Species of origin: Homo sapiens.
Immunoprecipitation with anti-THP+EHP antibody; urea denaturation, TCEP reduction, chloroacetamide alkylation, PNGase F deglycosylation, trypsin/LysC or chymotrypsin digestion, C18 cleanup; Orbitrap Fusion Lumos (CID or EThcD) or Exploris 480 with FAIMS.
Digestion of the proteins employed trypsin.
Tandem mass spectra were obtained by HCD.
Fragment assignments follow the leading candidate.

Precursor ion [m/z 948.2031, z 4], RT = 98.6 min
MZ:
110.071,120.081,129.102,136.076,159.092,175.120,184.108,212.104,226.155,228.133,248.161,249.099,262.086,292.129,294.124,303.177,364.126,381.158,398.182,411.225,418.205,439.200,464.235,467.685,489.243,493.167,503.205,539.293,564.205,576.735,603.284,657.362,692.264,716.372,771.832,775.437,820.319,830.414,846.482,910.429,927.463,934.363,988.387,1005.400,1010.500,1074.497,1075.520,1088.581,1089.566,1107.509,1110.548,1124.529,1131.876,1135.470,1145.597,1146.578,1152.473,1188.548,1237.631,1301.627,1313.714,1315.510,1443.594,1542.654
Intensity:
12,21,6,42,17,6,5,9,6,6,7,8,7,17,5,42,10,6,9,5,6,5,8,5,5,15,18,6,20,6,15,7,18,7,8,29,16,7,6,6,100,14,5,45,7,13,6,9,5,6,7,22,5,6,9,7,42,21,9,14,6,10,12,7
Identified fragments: 248.161 -> y2 | 411.225 -> y3 | 775.437 -> y7 | 846.482 -> y8 | 1088.581 -> y10 | 1313.714 -> y12 | 657.362 -> y12++ | 1145.597 -> y21++ | 212.104 -> b2 | 398.182 -> b3 | 129.102 -> y1-H2O | 381.158 -> b3-NH3 | 184.108 -> a2 | 539.293 -> int. PKNQA | 110.071 -> H immonium | 136.076 -> Y immonium | 159.092 -> W immonium
Top candidate: NPWSM[Oxidation]DENLM[Oxidation]HISYEAGILENPKNQAPPGLYTK - 0.90
PTMs: oxidation on M5 and oxidation on M10 | Formula: C167H253N43O54S2 | Bond coverage: 9 of 32 | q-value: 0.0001 | Protein: Argininosuccinate synthase (ASS1, P00966) | Observed mass: 3788.783 Da | Residues whose order the peaks leave open: N1-P2, S4-I12, S13-N21, P22-K23, N24-Q25, P27-L30, T32-K33